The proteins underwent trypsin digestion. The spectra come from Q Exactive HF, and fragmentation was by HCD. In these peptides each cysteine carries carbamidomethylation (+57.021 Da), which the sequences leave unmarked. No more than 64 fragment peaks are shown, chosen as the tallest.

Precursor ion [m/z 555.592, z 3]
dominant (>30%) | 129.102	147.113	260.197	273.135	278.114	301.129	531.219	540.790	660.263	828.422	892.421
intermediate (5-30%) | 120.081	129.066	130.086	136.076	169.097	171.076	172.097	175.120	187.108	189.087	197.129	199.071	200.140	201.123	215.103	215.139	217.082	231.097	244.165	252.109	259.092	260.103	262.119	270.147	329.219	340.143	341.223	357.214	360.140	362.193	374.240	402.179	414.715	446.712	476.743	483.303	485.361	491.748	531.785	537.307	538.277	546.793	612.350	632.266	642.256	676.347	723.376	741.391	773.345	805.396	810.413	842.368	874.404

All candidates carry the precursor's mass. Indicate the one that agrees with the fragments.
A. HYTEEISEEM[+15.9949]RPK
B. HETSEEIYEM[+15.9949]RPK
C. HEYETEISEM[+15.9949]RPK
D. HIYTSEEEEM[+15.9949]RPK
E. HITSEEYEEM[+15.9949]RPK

A

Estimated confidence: secure, 99%
Fragment annotation: 129.102 is y1-H2O; 130.086 is y1-NH3; 136.076 is imm. Y; 147.113 is y1; 244.165 is y2; 273.135 is a2; 301.129 is b2; 360.140 is internal-TEE; 402.179 is b3; 414.715 is y7-CH4SO++; 446.712 is y7++; 483.303 is y4-CH4SO; 531.219 is b4; 612.350 is y5-CH4SO; 632.266 is a5; 642.256 is b5-H2O; 660.263 is b5; 676.347 is y5; 741.391 is y6-CH4SO; 773.345 is b6; 805.396 is y6; 828.422 is y7-CH4SO; 842.368 is b7-H2O; 874.404 is y7-H2O; 892.421 is y7